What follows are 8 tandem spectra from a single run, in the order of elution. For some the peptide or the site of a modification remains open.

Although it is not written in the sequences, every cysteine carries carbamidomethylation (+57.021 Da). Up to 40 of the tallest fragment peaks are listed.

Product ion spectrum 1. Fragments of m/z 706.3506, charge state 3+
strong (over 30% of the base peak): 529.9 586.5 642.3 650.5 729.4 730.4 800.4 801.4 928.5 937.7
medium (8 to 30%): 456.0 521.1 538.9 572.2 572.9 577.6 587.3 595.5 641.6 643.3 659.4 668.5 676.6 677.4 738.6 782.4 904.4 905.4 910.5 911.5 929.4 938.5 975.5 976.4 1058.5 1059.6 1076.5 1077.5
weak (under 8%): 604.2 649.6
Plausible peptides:
* SSDSAKN(deam)NVATIQASPETAPK: 40%
* SSDSAKNN(deam)VATIQASPETAPK: 40%
Positional isomers that this scan does not fully resolve.
Peak annotations (top candidate): b11-H2O²⁺ at 529.9, b11²⁺ at 538.9, y11²⁺ at 572.2, b12-H2O²⁺ at 586.5, b12²⁺ at 595.5, y6 at 642.3, y6+i at 643.3, b13-H2O²⁺ at 650.5, b13²⁺ at 659.4, y7 at 729.4, y7+i at 730.4, b15²⁺ at 738.6, y8-H2O at 782.4, y8 at 800.4, y8+i at 801.4, b9 at 904.4, b9+i at 905.4, y9-NH3 at 911.5, y9 at 928.5, y9+i at 929.4, b19²⁺ at 937.7, b10 at 975.5, b10+i at 976.4, b11-H2O at 1058.5, b11-H2O+i at 1059.6, b11 at 1076.5, b11+i at 1077.5

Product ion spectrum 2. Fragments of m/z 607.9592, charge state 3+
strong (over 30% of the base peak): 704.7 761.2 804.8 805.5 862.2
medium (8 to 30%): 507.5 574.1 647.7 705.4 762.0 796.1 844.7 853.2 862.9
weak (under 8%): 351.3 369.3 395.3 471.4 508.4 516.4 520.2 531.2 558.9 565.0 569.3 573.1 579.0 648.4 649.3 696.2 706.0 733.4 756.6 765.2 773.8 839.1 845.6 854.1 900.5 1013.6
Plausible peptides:
* VNSINFDRNIEEN(deam)EK: 90%
Peak annotations: y4 at 520.2, y9²⁺ at 574.1, y10²⁺ at 647.7, y11²⁺ at 704.7, y12²⁺ at 761.2, b13²⁺ at 773.8, y13-H2O²⁺ at 796.1, y13²⁺ at 804.8, y14-H2O²⁺ or y14-NH3²⁺ at 853.2, y14²⁺ at 862.2

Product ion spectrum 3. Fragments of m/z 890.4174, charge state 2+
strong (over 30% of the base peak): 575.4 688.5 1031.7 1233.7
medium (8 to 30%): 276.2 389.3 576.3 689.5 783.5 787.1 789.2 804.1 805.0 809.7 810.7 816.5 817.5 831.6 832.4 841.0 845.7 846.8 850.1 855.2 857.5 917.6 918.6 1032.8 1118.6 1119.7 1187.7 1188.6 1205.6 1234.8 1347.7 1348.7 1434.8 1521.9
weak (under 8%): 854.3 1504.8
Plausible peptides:
* NGSSSNN(deam)SNTQIWITR: 60%
* NGSSSNNSN(deam)TQIWITR: 25%
* NGSSSN(deam)NSNTQIWITR: 10%
Positional isomers that this scan does not fully resolve.
Peak annotations (top candidate): y2 at 276.2, y3 at 389.3, y4 at 575.4, y4+i at 576.3, y5 at 688.5, y5+i at 689.5, y6 at 816.5, y6+i at 817.5, y7 at 917.6, y7+i at 918.6, y8 at 1031.7, y8+i at 1032.8, y9 at 1118.6, y9+i at 1119.7, b12-NH3 at 1188.6, b12 at 1205.6, y10 at 1233.7, y10+i at 1234.8, y11 at 1347.7, y11+i at 1348.7, y12 at 1434.8, y13 at 1521.9

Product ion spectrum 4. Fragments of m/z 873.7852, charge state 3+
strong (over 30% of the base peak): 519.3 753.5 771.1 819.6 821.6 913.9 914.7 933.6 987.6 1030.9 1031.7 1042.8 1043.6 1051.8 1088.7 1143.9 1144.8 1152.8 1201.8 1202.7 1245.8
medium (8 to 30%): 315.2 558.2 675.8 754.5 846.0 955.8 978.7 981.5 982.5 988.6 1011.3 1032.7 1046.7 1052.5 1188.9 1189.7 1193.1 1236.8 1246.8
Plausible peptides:
* KNTVDFRPNYDASEVEPEVLPAK isolated at M+1: 90%
Peak annotations: y3 at 315.2, b5 at 558.2, b11²⁺ at 675.8, y7 at 753.5, y7+i at 754.5, b14²⁺ at 819.6, b16²⁺ at 933.6, y9 at 981.5, y18²⁺ at 1030.9, b18²⁺ at 1046.7, y19²⁺ at 1088.7, b20²⁺ at 1152.8, y21²⁺ at 1188.9, b22²⁺ or y22-H2O²⁺ at 1236.8, y22²⁺ at 1245.8

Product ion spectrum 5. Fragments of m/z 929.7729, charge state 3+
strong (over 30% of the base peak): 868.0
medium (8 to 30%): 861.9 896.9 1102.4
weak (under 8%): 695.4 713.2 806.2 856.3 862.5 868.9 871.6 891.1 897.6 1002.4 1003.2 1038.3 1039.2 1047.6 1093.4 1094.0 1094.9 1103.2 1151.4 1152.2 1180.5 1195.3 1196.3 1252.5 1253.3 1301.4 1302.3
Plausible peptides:
* VSPN(deam)SVQAYVMGEHGDSSFVAYSNIK: 30%
* VSPNSVQ(deam)AYVMGEHGDSSFVAYSNIK: 20%
* VSPNSVQAYVMGEHGDSSFVAYSNIK isolated at M+1: 15%
* VSPNSVQAYVMGEHGDSSFVAYSN(deam)IK: 10%
Peak annotations (top candidate): y15²⁺ at 806.2, y24-H2O³⁺ at 861.9, y24³⁺ at 868.0, y25³⁺ at 896.9, y18²⁺ at 1002.4, y20²⁺ at 1102.4, y22²⁺ at 1195.3, y24²⁺ at 1301.4

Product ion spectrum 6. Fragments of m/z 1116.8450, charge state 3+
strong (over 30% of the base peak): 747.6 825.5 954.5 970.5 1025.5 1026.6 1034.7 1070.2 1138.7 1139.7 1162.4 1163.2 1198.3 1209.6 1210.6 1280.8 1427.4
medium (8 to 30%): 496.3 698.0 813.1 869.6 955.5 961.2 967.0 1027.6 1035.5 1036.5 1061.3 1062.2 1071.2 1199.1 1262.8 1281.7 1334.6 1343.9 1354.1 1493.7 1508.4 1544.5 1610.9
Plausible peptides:
* NYGPEAHEHPDFVMLSN(deam)EAAIAESLEYASR: 60%
* N(deam)YGPEAHEHPDFVMLSNEAAIAESLEYASR: 15%
Positional isomers that this scan does not fully resolve.
Peak annotations (top candidate): y4 at 496.3, b12²⁺ at 698.0, b13²⁺ at 747.6, b14²⁺ at 813.1, y7 at 825.5, b15²⁺ at 869.6, y8 at 954.5, y8+i at 955.5, b17²⁺ at 970.5, y9 at 1025.5, y9+i at 1026.6, b18²⁺ at 1034.7, b19²⁺ at 1070.2, y10 at 1138.7, y10+i at 1139.7, b21²⁺ at 1162.4, b22²⁺ at 1198.3, y11 at 1209.6, y11+i at 1210.6, b23²⁺ at 1262.8, y12 at 1280.8, y12+i at 1281.7, b25-NH3²⁺ or b25-H2O²⁺ at 1354.1, b26²⁺ at 1427.4, b13 at 1493.7, b28²⁺ at 1544.5

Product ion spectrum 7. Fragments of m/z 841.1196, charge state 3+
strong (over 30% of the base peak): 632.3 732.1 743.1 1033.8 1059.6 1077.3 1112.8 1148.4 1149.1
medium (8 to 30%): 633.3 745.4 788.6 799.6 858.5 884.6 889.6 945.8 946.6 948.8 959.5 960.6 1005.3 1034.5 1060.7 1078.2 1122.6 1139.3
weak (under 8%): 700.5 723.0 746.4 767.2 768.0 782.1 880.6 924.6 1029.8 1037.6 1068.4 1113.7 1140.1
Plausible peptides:
* LLAASGLQGLLPNEYTLLPVSSDK + a sodium ion in place of a proton (+21.982 Da) (site open): 90%
Peak annotations: y6 at 632.3, y6+i at 633.3, b14²⁺ at 700.5, y13²⁺ at 743.1, y7 at 745.4, y7+i at 746.4, b15²⁺ at 782.1, y14²⁺ at 799.6, y8 at 858.5, y16²⁺ at 884.6, b10 at 924.6, b18²⁺ at 945.8, y17²⁺ at 948.8, y9 at 959.5, y9+i at 960.6, y18²⁺ at 1005.3, y19²⁺ at 1033.8, b11 at 1037.6, y20²⁺ at 1077.3, y21²⁺ at 1112.8, y10 at 1122.6, y22²⁺ at 1148.4

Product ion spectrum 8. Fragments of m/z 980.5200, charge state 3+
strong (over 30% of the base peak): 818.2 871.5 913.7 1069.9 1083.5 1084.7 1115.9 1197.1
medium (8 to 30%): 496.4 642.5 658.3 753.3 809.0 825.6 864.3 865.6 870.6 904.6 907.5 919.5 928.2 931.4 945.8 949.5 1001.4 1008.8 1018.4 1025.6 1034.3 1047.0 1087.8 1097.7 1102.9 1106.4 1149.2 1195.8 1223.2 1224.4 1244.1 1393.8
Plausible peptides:
* KLAFISALSQLAQN(deam)QQILVNDFSM(ox)NK isolated at M+1: 20%
* KLAFISALSQLAQNQQILVNDFSM(ox)NK isolated at M+2: 10%
* KLAFISALSQLAQNQ(deam)QILVNDFSM(ox)NK isolated at M+1: 5%
* KLAFISALSQLAQ(deam)NQQILVNDFSM(ox)NK isolated at M+1: 5%
Deamidation and a 13C precursor both add about 1 Da.
Peak annotations (top candidate): y5 at 642.5, y7 at 871.5, b9-H2O at 913.7, y9 at 1083.5, b21²⁺ at 1149.2, y10 at 1197.1, b12 at 1244.1

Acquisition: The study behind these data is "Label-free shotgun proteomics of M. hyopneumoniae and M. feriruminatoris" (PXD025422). Organisms in this study: Mesomycoplasma hyopneumoniae 232 and Mycoplasma feriruminatoris. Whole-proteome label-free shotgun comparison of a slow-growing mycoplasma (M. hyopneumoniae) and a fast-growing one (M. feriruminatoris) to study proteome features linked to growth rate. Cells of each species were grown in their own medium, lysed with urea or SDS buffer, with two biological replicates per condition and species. Sample details: strain: 232; material: cells; medium: Hayflick medium without glucose with 0.5% sodium pyruvate; time: 48 h growth. Proteolysis was carried out with trypsin. The instrument in this experiment was LTQ Orbitrap Velos; ions were fragmented by CID. Fragments were measured at unit resolution, so match them within 0.5 m/z.